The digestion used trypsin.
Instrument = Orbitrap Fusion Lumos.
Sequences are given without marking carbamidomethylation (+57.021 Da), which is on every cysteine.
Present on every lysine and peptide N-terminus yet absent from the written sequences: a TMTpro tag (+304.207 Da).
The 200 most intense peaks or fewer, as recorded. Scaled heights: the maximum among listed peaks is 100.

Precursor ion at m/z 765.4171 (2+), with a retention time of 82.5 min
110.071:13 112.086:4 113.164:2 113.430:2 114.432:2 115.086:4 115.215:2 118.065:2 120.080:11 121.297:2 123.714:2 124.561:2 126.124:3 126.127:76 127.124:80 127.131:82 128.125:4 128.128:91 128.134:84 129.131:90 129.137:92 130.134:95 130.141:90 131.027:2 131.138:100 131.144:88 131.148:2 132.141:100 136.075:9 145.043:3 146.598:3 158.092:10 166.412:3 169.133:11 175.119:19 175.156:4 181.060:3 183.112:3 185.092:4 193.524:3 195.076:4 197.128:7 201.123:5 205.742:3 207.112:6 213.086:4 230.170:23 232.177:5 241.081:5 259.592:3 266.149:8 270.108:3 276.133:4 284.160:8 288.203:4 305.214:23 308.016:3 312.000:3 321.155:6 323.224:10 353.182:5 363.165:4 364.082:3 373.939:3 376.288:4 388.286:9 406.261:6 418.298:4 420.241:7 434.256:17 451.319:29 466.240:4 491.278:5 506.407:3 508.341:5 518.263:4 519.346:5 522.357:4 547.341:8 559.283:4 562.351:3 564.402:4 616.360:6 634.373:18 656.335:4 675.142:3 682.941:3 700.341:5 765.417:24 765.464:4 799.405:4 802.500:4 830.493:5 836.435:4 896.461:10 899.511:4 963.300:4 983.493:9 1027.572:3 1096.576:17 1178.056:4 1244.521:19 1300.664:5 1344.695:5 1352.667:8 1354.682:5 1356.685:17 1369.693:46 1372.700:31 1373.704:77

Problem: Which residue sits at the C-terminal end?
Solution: The residue is arginine (R).

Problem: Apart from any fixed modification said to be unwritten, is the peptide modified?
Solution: Nope.

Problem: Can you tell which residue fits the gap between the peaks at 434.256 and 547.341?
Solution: The residue matching the gap of 113.085 is leucine or isoleucine (L/I), residue mass 113.084.

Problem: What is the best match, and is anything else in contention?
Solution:
#1 ELSPVSFQYR, 99%

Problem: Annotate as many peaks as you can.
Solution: [(175.12, "y1"), (466.24, "y3"), (700.34, "y5"), (799.41, "y6"), (896.46, "y7"), (983.49, "y8"), (1096.58, "y9"), (434.26, "b1"), (547.34, "b2"), (634.37, "b3"), (830.49, "b5"), (158.09, "y1-NH3"), (321.16, "y2-NH3"), (616.36, "b3-H2O"), (899.51, "b6-H2O"), (406.26, "a1"), (519.35, "a2"), (802.50, "a5"), (765.42, "p++"), (266.15, "internal SPV-H2O"), (284.16, "internal SPV"), (363.17, "internal SFQ"), (559.28, "internal PVSFQ"), (112.09, "immonium R-NH3"), (120.08, "immonium F"), (136.08, "immonium Y"), (305.21, "tag ion"), (126.12, "reporter"), (126.13, "reporter"), (127.12, "reporter"), (127.13, "reporter"), (128.13, "reporter"), (128.13, "reporter"), (128.13, "reporter"), (129.13, "reporter"), (129.14, "reporter"), (130.13, "reporter"), (130.14, "reporter"), (131.14, "reporter"), (131.14, "reporter"), (131.15, "reporter"), (132.14, "reporter")]

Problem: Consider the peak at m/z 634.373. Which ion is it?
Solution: Identity of m/z 634.373: b3 - the first 3 residues (ELS), charge 1+.

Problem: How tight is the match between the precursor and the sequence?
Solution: That is an error of -0.9 ppm, since the calculated m/z is 765.4178.